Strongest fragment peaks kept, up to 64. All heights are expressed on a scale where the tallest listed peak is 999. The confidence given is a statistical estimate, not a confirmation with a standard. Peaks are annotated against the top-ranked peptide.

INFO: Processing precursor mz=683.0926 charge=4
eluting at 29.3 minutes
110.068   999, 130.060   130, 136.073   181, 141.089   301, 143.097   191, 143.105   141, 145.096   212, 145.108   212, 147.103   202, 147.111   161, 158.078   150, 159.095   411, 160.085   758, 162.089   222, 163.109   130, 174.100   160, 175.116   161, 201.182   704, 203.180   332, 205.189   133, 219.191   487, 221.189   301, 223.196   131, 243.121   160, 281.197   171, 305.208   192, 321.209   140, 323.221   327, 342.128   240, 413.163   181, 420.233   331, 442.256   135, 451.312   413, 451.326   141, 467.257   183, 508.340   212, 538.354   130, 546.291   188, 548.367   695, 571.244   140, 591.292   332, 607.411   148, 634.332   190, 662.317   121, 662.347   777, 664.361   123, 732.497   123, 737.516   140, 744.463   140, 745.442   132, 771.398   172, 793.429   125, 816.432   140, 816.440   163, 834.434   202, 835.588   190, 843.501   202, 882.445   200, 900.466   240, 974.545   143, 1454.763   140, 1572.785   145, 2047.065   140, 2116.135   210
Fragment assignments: 342.13 int. PED, 420.23 b1, 451.31 y1, 548.37 y2, 591.29 b4, 662.35 b5, 843.50 y5, 882.45 b7-H2O, 900.47 b7, 974.55 y6, 1572.79 y11
Proposed peptide: [+304.2054]-DGGGAHTWAPEDAWMGTHPK[+304.2054]
ID confidence: fairly high, 90%
Explained intensity: 24% | Backbone bonds with an ion: 9 of 19 | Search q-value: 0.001 | Protein match: tRNA-splicing endonuclease subunit Sen15 (Tsen15, Q8R3W5)

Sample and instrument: Species of origin: Mus musculus. The sample: material: cultured fibroblast cells; time: 24 h treatment; medium: DMEM with 10% fetal bovine serum; mixed in run: normal NIH-3T3 and Ras-transformed NIH-3T3 cells treated with vehicle (DMSO), geldanamycin, PU-H71 or pochoxime A. Proteolytic enzyme: trypsin. The mass spectrometer used for acquisition was TripleTOF 5600.